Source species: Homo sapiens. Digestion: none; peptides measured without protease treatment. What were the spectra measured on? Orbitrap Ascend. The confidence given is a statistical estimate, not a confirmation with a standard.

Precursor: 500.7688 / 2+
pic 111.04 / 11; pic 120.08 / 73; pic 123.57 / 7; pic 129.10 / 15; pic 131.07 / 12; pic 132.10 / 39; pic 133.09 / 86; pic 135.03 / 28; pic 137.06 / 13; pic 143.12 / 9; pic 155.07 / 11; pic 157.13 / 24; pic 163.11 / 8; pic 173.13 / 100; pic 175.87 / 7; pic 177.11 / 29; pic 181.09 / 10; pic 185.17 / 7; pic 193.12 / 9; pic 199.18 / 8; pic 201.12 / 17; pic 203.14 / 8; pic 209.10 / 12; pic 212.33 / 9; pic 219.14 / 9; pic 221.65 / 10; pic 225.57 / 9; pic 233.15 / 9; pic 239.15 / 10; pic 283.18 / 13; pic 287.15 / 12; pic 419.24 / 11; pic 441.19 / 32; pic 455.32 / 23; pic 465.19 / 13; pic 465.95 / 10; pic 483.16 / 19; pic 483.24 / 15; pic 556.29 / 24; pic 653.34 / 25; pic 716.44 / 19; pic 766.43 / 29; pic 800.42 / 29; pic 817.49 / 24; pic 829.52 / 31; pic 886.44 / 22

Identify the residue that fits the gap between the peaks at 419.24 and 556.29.
Between the peaks lies a gap of 137.05, matching histidine (H), for which the residue mass is 137.06.

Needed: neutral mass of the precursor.
The neutral mass is 999.523 Da, from (m/z − 1.00728) × 2.

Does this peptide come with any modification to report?
Nope.

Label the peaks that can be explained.
132.10 y1 +L, 419.24 y4 +AIC, 556.29 y5 +H, 800.42 y7 +FP, 201.12 b2 +SL, 653.34 b6, 766.43 b7 +I, 173.13 a2, 120.08 immonium F

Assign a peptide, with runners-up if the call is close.
SLFPHAICL
Estimated confidence: firm, 99%

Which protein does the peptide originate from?
KICSTOR complex protein ITFG2 (ITFG2, Q969R8), residues 17 to 25.